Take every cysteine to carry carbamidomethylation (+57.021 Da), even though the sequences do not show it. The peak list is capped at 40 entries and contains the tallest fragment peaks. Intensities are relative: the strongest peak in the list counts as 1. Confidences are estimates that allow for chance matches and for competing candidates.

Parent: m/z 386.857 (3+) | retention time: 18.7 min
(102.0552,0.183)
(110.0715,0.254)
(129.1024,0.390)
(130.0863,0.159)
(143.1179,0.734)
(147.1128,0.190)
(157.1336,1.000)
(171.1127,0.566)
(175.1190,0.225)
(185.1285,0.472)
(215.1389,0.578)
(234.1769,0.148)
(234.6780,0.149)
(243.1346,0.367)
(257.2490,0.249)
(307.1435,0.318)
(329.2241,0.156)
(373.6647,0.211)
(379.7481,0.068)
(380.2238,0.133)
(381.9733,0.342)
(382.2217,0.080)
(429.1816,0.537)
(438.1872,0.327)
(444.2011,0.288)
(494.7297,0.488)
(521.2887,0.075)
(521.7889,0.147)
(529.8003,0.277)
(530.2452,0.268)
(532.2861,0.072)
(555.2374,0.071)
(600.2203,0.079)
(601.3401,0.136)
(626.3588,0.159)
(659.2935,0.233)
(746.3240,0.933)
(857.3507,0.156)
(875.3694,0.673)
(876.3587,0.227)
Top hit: VALESSQHCK (very strong, 99%)
Formula: C47H79N15O17S
Monoisotopic mass: 1157.5499 Da
Backbone bonds with an ion: 8 of 9
Source protein: Nuclear factor NF7 (BN1205_002980, B9QD54)
Protein positions: 67-76
Observed mass: 1157.549 Da
Fragment assignments:
y1 147.1128
y2 307.1435
y3 444.2011
y5 659.2935
y6 746.3240
y6²⁺ 373.6647
y7 875.3694
y7²⁺ 438.1872
y8²⁺ 494.7297
y9²⁺ 530.2452
b2 171.1127
y1-H2O 129.1024
y1-NH3 130.0863
y4-NH3 555.2374
y7-H2O 857.3507
y7-H2O²⁺ 429.1816
a2 143.1179
internal AL-CO 157.1336
internal AL 185.1285
internal LE-CO 215.1389
internal LE 243.1346
imm(E) 102.0552
imm(H) 110.0715

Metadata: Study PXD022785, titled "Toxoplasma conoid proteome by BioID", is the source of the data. The sample material stems from Toxoplasma gondii RH. Protease for the digest: trypsin. Tandem mass spectra were obtained on Q Exactive.